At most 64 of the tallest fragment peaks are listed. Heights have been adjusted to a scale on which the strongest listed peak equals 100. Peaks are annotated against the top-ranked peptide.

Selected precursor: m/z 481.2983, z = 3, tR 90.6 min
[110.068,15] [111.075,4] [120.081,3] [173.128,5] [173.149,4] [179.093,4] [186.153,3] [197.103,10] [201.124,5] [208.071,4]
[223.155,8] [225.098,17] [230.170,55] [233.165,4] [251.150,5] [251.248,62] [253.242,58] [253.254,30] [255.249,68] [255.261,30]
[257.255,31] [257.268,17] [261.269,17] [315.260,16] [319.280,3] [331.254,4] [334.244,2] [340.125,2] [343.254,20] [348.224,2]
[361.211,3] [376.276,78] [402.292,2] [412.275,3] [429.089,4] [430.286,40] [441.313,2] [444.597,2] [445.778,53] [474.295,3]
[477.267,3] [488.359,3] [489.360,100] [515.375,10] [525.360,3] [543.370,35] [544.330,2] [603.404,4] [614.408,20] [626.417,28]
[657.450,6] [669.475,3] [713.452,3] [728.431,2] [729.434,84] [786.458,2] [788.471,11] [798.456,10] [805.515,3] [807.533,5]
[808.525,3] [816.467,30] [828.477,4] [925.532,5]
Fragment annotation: 173.128 = int. SL-CO | 197.103 = int. SH-CO | 201.124 = int. SL | 223.155 = int. HL-CO | 225.098 = int. SH | 230.170 = tag ion | 251.150 = int. HL | 315.260 = a1 | 340.125 = int. DSH | 343.254 = b1 | 348.224 = y4-H2O^2 | 376.276 = y1 | 402.292 = a2 | 412.275 = b2-H2O | 430.286 = b2 | 477.267 = b7^2 | 489.360 = y2 | 515.375 = a3 | 525.360 = b3-H2O | 543.370 = b3 | 614.408 = b4 | 626.417 = y3 | 713.452 = y4 | 729.434 = b5 | 788.471 = a6 | 798.456 = b6-H2O | 816.467 = b6 | 828.477 = y5
Candidates:
1. [+229.1629]-ISLADSHLK[+229.1629] 99%
Theoretical neutral mass: 1440.8706 Da | Mass error: +1.7 ppm | Share of listed intensity explained: 56% | Bond coverage: 8 of 8 | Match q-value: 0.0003 | From protein: Superoxide dismutase [Cu-Zn] (A0A3Q2EED7) | Precursor neutral mass: 1440.873 Da | Order taken from the database: none

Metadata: In terms of species, the sample is from Cyprinodon variegatus. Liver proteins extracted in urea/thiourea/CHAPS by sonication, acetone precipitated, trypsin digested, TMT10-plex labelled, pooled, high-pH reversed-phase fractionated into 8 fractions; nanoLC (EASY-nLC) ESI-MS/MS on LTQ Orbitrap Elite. Conditions of this sample: run type: fraction series; material: liver; sex: male; TMT mix: 5 ethinyl estradiol 100 ng/L pools and 5 solvent control (DMSO) pools; time: 7 days exposure. The protease here was trypsin. Instrument: LTQ Orbitrap Elite.